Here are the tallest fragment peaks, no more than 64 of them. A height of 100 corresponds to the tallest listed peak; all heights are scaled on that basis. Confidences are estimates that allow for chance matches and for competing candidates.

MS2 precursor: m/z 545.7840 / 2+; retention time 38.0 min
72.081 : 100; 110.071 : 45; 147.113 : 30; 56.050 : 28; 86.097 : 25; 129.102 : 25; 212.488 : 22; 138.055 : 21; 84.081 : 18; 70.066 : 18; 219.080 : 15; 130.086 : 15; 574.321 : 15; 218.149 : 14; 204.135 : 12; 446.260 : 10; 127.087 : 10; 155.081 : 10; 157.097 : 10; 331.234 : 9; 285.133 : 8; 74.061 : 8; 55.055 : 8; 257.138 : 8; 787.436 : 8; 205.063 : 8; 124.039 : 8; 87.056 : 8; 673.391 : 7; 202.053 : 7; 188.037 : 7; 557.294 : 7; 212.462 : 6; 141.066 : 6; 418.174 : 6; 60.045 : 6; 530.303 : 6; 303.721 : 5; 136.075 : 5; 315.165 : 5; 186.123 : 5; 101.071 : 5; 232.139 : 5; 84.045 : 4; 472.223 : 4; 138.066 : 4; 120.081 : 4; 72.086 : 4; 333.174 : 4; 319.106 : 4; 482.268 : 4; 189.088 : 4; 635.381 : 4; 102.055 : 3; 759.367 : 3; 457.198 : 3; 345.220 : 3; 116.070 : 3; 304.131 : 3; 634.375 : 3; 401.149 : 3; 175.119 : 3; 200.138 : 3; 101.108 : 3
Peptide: VGM(ox)NVQDLAK (99%)
Mass error: +4.2 ppm
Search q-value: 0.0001
Residues the ladder does not order: V1-G2
Fragment ions: 72.081 -> immonium V; 147.113 -> y1; 86.097 -> immonium L/I; 129.102 -> a2; 84.081 -> immonium K-NH3; 130.086 -> y1-NH3; 574.321 -> y5; 218.149 -> y2; 446.260 -> y4; 157.097 -> b2; 331.234 -> y3; 787.436 -> y7; 205.063 -> GM(ox) internal; 87.056 -> immonium N; 673.391 -> y6; 557.294 -> y5-NH3; 418.174 -> b4; 101.071 -> immonium Q; 84.045 -> immonium Q-NH3; 319.106 -> GM(ox)N internal; 304.131 -> b3; 401.149 -> b4-NH3; 200.138 -> y2-H2O; 101.108 -> immonium K

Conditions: In terms of species, the sample is from Fructobacillus tropaeoli. Experimental condition: strain: CRL 2034; material: cell-free extract; medium: MRSf; time: 24 h growth; extract: size-exclusion chromatography selenium peak fraction, trypsin digest. Proteins were subjected to digestion with trypsin. Run on Q Exactive HF, fragmented with HCD.